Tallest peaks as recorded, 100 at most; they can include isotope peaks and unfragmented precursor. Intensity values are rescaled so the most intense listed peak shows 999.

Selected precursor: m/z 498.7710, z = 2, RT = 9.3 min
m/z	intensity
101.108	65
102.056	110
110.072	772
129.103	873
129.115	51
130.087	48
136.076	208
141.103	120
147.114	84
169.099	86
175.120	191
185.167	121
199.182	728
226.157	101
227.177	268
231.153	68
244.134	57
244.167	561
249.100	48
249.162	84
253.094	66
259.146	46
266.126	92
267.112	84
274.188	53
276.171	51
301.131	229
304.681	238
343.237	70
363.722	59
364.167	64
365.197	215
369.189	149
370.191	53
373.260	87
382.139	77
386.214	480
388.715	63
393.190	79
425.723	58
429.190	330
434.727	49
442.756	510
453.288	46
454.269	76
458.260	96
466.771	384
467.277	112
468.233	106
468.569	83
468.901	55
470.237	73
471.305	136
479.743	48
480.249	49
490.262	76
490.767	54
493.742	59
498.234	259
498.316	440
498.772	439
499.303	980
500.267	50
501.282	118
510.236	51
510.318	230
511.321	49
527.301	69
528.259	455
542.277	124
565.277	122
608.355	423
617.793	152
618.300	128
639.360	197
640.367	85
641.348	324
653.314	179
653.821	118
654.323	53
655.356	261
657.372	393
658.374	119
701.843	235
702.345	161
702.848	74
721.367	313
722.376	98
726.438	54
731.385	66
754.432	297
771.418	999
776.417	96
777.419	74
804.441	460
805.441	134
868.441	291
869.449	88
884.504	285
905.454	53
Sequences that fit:
  KFGVGVSM[Oxidation]R | 90%
Elemental formula: C43H73N13O12S | Theoretical neutral mass: 995.5222 Da | Precursor error: +5.2 ppm | Matched intensity: 20% | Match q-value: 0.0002 | Source protein: Elongation factor G (DEACI_2069, A0A8S0VWZ4) | Position in protein: 446-454 | Protein's organism: Acididesulfobacillus acetoxydans | Residues whose order the peaks leave open: G3-V4, G5-M8
Peak annotations:
| m/z | ion |
|---|---|
| 101.108 | a1 |
| 129.115 | imm R |
| 175.120 | y1 |
| 259.146 | b2-NH3 |
| 276.171 | b2 |
| 425.723 | y8-H2O++ |
| 434.727 | y8++ |
| 466.771 | parent-CH4SO++ |
| 467.277 | parent-CH4SO++ isotope |
| 490.262 | parent-NH3++ |
| 490.767 | parent-NH3++ isotope |
| 498.772 | parent++ |
| 501.282 | y5-CH4SO |
| 565.277 | y5 |
| 657.372 | b7-H2O |
| 658.374 | b7-H2O isotope |
| 721.367 | y7 |
| 722.376 | y7 isotope |
| 804.441 | y8-CH4SO |
| 805.441 | y8-CH4SO isotope |
| 868.441 | y8 |
| 869.449 | y8 isotope |
Apparently also in the isolation window: ILYHQVPK/2 at m/z 499.30, with y1 147.114, b2 227.177, y2 244.167, y3 343.237, b4 527.301, y5 608.355, b5 655.356, b6 754.432, y6 771.418, y7 884.504

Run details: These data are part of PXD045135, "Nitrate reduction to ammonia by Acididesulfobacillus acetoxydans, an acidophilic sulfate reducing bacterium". This one is from Acididesulfobacillus acetoxydans. Recorded for this sample: strain: DSM 29876; material: cells; medium: anoxic basal medium with glycerol and yeast extract; time: mid-exponential phase; treatment: nitrate as electron acceptor (20 mM nitrate). Peptides were produced with trypsin as the protease. These are HCD spectra acquired on Orbitrap Exploris 480.